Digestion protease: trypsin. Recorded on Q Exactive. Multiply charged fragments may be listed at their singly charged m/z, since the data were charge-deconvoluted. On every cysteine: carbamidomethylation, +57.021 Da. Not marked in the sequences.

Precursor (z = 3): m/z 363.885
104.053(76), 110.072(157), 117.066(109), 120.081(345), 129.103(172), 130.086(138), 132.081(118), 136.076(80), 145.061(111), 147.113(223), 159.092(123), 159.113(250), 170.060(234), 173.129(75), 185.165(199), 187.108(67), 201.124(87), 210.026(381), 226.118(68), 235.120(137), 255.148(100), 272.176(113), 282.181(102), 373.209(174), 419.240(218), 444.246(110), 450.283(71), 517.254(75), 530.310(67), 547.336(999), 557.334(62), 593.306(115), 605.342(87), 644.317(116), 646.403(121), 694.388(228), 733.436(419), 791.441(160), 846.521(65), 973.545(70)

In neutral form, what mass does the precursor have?
The calculation (m/z − 1.00728) × 3 returns 1088.633 Da.

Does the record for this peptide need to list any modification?
No modification to report.

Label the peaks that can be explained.
y1: 147.113
y3: 450.283
y4: 547.336
y5: 646.403
y6: 733.436
y7: 846.521
b2: 145.061
b5: 444.246
y1-18: 129.103
y1-17: 130.086
y4-17: 530.310
b3-18: 226.118
a2: 117.066
int. SV-28: 159.113
int. IS-28: 173.129
int. SV: 187.108
int. IS: 201.124
immonium F: 120.081

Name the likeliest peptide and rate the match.
1. GSVISVPFRK | 0.99

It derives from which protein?
Acetyl-CoA carboxylase, putative (Tb08.10K10.720, Q57YR7), residues 610 to 619.

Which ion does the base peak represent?
m/z 547.336 is labelled y4, which refers to the last 4 residues (PFRK), charge 1+.